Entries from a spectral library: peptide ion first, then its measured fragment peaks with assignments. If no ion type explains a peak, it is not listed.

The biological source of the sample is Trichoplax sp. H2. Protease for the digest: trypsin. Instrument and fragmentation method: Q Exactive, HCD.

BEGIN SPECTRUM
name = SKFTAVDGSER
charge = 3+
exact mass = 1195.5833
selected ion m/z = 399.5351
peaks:
(60.045, 557) a1
(72.081, 10000) imm. V
(74.061, 290) imm. T
(84.045, 156) imm. E-H2O
(84.081, 2206) imm. K-NH3
(88.040, 771) imm. D
(102.055, 136) imm. E
(120.081, 660) imm. F
(143.118, 212) AV-CO internal
(145.061, 140) GS internal
(171.113, 126) AV internal
(175.118, 1681) y1
(216.134, 468) b2
(286.153, 165) y2-H2O
(304.160, 501) y2
(345.190, 143) b3-H2O
(391.192, 451) y3
(448.213, 1696) y4
(464.249, 181) b4
(517.277, 479) b5-H2O
(535.290, 581) b5
(545.230, 246) y5-H2O
(563.241, 939) y5
END SPECTRUM
Certainty: 99%

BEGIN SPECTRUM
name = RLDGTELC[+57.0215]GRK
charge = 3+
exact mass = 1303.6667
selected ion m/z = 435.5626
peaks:
(102.055, 6810) imm. E
(112.087, 1195) imm. R-NH3
(129.102, 8828) y1-H2O
(130.086, 1910) y1-NH3
(133.043, 2471) imm. C(cam)
(147.113, 4230) y1
(252.124, 469) y4-NH3²⁺
(260.637, 2856) y4²⁺
(263.143, 380) b5-H2O²⁺
(270.192, 652) b2
(317.178, 3698) y5²⁺
(327.663, 1339) b6-H2O²⁺
(360.234, 5027) y3
(372.693, 1760) y6-H2O²⁺
(373.189, 345) y6-NH3²⁺
(374.159, 321) C[+57.0215]GR internal
(385.219, 2284) b3
(429.559, 1649) p-H2O³⁺
(442.239, 1927) b4
(503.238, 492) y4-NH3
(515.290, 1207) a5
(520.266, 10000) y4
(525.276, 3330) b5-H2O
(543.288, 3736) b5
(633.347, 3708) y5
(644.331, 1946) a6
(672.330, 6616) b6
(757.420, 497) a7
(785.413, 537) b7
END SPECTRUM
Certainty: 99%

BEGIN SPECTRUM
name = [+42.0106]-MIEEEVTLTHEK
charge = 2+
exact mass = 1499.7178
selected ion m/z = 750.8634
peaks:
(104.053, 1688) imm. M
(110.071, 1705) imm. H
(129.102, 7685) y1-H2O
(130.087, 2555) y1-NH3
(146.064, 1220) a1
(147.113, 8743) y1
(287.143, 10000) b2
(372.177, 2768) IEE internal
(413.216, 5991) y3
(416.183, 4973) b3
(514.262, 7039) y4
(534.265, 1268) y9-H2O²⁺
(545.229, 5140) b4
(627.347, 6254) y5
(664.335, 1473) y11²⁺
(674.264, 2370) b5
(728.397, 9328) y6
(827.458, 6657) y7
(956.498, 7778) y8
(1085.549, 9029) y9
(1214.593, 8490) y10
END SPECTRUM
Certainty: 99%

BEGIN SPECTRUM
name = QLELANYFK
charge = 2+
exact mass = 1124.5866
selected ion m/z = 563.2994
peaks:
(84.045, 1672) imm. E-H2O
(84.081, 1589) imm. K-NH3
(86.097, 10000) imm. L/I
(101.071, 831) a1
(102.055, 2181) imm. E
(120.081, 3278) imm. F
(129.102, 2608) y1-H2O
(130.087, 1624) y1-NH3
(136.076, 3275) imm. Y
(147.113, 1767) y1
(157.133, 308) LA-CO internal
(185.129, 250) LA internal
(214.154, 1219) a2
(215.139, 740) LE-CO internal
(224.139, 389) b2-H2O
(225.123, 848) b2-NH3
(242.149, 321) b2
(243.134, 276) LE internal
(250.120, 319) NY-CO internal
(278.114, 212) NY internal
(294.181, 993) y2
(353.183, 235) b3-H2O
(354.167, 799) b3-NH3
(457.248, 269) y3
(554.291, 1610) p-H2O²⁺
(571.285, 672) y4
(642.322, 1510) y5
(651.350, 423) b6-H2O
(755.411, 755) y6
(884.451, 764) y7
END SPECTRUM
Certainty: 99%

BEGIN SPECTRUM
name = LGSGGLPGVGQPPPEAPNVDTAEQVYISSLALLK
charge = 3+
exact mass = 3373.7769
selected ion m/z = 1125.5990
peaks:
(254.149, 589) PGV internal
(260.196, 2667) y2
(311.170, 1977) PNV internal
(354.176, 930) b5-H2O
(372.187, 1531) b5
(373.278, 1948) y3
(395.188, 399) PPEA internal
(421.207, 1750) PPPE internal
(426.194, 1603) PNVD internal
(439.226, 5408) PGVGQ internal
(444.317, 2253) y4
(457.277, 2405) a6
(467.261, 2678) b6-H2O
(485.269, 2418) b6
(492.240, 2595) PPPEA internal
(557.396, 501) y5
(644.431, 2207) y6
(710.418, 445) a9
(720.403, 475) b9-H2O
(731.464, 4040) y7
(738.412, 2390) b9
(795.434, 488) b10
(844.544, 2592) y8
(895.493, 1515) a11
(905.476, 2822) b11-H2O
(923.488, 10000) b11
(981.017, 1662) y18²⁺
(1007.610, 6723) y9
(1020.533, 1002) b12
(1106.682, 2595) y10
(1178.119, 1775) y22²⁺
(1217.648, 432) y23-H2O²⁺
(1218.132, 1090) y23-NH3²⁺
(1226.650, 8364) y23²⁺
(1234.735, 2319) y11
(1343.679, 477) b15
(1363.767, 2759) y12
(1396.728, 451) b16-H2O
(1397.681, 498) b16-NH3
(1414.721, 2505) b16
(1434.806, 1057) y13
(1650.866, 1827) y15
(1961.028, 558) y18
END SPECTRUM
Certainty: 99%

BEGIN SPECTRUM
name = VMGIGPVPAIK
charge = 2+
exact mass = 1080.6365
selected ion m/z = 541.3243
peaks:
(84.081, 316) imm. K-NH3
(86.097, 10000) imm. L/I
(104.053, 171) imm. M
(129.102, 888) y1-H2O
(130.086, 210) y1-NH3
(147.112, 1019) y1
(203.121, 1716) a2
(231.115, 307) b2
(260.196, 229) y2
(282.182, 160) PAI internal
(288.137, 789) b3
(294.181, 228) PVP internal
(428.286, 1179) y4
(624.406, 220) y6
(681.427, 1011) y7
(851.526, 514) y9
END SPECTRUM
Certainty: 99%